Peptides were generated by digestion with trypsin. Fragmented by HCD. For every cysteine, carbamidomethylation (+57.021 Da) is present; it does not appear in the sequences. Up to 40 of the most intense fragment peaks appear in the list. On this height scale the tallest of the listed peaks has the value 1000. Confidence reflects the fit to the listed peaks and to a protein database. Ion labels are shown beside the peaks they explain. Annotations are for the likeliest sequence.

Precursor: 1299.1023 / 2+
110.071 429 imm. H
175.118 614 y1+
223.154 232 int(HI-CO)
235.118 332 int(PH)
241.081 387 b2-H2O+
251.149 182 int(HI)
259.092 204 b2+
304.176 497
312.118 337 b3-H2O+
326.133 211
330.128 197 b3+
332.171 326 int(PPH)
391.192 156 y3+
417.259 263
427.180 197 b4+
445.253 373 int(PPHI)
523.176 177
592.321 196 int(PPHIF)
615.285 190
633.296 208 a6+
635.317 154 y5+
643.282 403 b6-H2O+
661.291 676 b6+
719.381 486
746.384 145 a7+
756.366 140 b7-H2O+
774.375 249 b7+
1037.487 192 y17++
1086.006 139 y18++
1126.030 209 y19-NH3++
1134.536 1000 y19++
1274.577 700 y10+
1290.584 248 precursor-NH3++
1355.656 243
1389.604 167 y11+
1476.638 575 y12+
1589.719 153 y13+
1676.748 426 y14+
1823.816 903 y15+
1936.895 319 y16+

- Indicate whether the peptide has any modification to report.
  Yes. Mods: acetylation on the N-terminus.

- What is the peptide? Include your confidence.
  [+42.0106]-SEAPPHIFSISDNAYQYMLTDR
Conf.: high